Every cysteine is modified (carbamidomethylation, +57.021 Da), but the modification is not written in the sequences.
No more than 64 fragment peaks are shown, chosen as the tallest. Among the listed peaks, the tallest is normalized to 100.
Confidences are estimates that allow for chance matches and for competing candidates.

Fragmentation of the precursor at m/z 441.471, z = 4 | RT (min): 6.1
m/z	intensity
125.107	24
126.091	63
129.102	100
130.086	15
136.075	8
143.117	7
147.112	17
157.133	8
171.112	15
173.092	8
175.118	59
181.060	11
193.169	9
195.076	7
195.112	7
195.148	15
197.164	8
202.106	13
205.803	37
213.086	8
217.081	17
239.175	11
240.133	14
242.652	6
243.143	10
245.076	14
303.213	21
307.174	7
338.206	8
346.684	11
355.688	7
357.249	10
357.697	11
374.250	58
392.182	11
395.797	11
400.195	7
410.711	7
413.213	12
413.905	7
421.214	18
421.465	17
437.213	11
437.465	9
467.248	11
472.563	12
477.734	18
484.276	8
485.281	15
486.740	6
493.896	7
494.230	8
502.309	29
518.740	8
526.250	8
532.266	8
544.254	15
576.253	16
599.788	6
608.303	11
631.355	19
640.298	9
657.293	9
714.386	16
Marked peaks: 175.118 y1 +R, 303.213 y2 +K, 374.250 y3 +A, 502.309 y4 +Q, 631.355 y5 +E, 518.740 y8(2+) +EEM[Oxidation], 576.253 y9(2+) +D, 640.298 y10(2+) +K, 493.896 y12(3+) +AE, 171.112 b1 +[Acetyl]-K, 484.276 b4 +LAE, 485.281 y4-17, 243.143 y4-17(2+), 307.174 y5-18(2+), 714.386 y6-64, 486.740 y8-64(2+), 544.254 y9-64(2+), 608.303 y10-64(2+), 338.206 b3-17, 467.248 b4-17, 355.688 b6-17(2+), 143.117 a1, 437.213 p-17(4+), 437.465 p-17(4+) M+1, 494.230 y12(3+) M+1
Best hit: [Acetyl]-KLAEKDEEM[Oxidation]EQAKR - 0.90 / K[Acetyl]LAEKDEEM[Oxidation]EQAKR - 0.05
The peaks do not settle the modification site.
Mods: acetylation on the N-terminus and oxidation on M9
Elemental formula: C72H123N21O28S
Intensity explained: 39%
Bonds covered: 10 of 13

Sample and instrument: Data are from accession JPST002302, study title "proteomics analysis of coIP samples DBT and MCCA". Sample: Mus musculus. Proteolysis was carried out with trypsin. MS/MS on Q Exactive, fragmentation by HCD.